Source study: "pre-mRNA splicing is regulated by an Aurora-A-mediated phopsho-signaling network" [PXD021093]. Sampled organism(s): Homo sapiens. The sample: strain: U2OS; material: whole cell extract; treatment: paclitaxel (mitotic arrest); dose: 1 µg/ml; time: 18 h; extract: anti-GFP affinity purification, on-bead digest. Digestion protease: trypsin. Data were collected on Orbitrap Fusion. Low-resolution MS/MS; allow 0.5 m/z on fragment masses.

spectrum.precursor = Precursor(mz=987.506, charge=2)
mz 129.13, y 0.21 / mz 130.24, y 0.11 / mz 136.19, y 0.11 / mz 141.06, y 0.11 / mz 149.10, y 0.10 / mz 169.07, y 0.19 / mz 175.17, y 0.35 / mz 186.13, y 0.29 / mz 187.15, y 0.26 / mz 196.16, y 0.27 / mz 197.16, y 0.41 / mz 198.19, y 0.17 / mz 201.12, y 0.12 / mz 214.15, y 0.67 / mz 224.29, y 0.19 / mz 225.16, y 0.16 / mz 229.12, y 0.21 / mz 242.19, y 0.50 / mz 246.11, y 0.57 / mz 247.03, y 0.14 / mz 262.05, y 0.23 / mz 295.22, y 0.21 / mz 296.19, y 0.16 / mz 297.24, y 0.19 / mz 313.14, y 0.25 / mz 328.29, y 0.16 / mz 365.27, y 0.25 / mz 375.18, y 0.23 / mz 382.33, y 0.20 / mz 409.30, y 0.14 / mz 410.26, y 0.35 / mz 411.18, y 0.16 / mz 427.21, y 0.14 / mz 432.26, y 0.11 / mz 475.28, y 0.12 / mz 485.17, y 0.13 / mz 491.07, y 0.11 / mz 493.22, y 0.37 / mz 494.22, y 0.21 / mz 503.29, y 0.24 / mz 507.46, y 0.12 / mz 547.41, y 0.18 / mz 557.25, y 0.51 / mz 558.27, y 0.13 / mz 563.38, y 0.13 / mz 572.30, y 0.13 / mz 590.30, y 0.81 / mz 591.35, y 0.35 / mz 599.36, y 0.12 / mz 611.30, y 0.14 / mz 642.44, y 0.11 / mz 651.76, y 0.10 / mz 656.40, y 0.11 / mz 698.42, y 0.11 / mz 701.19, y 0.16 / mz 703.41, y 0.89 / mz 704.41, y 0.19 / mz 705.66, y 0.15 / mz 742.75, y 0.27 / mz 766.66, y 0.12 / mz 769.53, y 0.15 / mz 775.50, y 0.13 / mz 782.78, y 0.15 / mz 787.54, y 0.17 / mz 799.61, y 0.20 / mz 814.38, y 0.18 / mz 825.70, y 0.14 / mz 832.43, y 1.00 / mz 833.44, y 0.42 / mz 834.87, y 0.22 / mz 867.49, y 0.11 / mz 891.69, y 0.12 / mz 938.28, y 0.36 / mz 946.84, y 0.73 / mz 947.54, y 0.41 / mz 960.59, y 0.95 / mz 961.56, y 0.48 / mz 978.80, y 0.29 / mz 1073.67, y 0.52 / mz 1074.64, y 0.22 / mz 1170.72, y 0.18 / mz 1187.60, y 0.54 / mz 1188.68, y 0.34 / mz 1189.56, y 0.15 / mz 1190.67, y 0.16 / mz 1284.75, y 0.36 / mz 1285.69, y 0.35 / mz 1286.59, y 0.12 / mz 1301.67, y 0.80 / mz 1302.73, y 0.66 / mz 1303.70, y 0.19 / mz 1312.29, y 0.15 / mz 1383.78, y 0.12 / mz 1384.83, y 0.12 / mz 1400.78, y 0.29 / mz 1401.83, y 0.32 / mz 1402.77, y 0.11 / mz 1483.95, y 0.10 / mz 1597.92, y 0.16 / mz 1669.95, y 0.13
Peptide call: QLANM(+15.99)VNNLKEISQEAR
Match confidence: 0.99
Not ruled out: n/a
Mods: oxidation on M5; Bond coverage: 15 of 16; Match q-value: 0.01; From protein: E3 ubiquitin-protein ligase TRIM21 (TRIM21, P19474); Location: 68-84
Marked peaks: 175.17 -> y1+ | 214.15 -> a2+ | 229.12 -> y2-NH3+ | 242.19 -> b2+ | 246.11 -> y2+ | 295.22 -> b3-H2O+ | 313.14 -> b3+ | 375.18 -> y3+ | 409.30 -> b4-H2O+ | 410.26 -> b4-NH3+ | 427.21 -> b4+ | 503.29 -> y4+ | 557.25 -> b5-NH3+ | 558.27 -> b5-NH3+ isotope | 572.30 -> y5-H2O+ | 590.30 -> y5+ | 591.35 -> y5+ isotope | 656.40 -> b6-NH3+ | 701.19 -> y12++ | 703.41 -> y6+ | 704.41 -> y6+ isotope | 787.54 -> b7+ | 814.38 -> y7-H2O+ | 832.43 -> y7+ | 833.44 -> y7+ isotope | 960.59 -> y8+ | 961.56 -> y8+ isotope | 978.80 -> prec-H2O++ | 1073.67 -> y9+ | 1074.64 -> y9+ isotope | 1187.60 -> y10+ | 1188.68 -> y10+ isotope | 1301.67 -> y11+ | 1302.73 -> y11+ isotope | 1383.78 -> y12-NH3+ | 1384.83 -> b12+ | 1400.78 -> y12+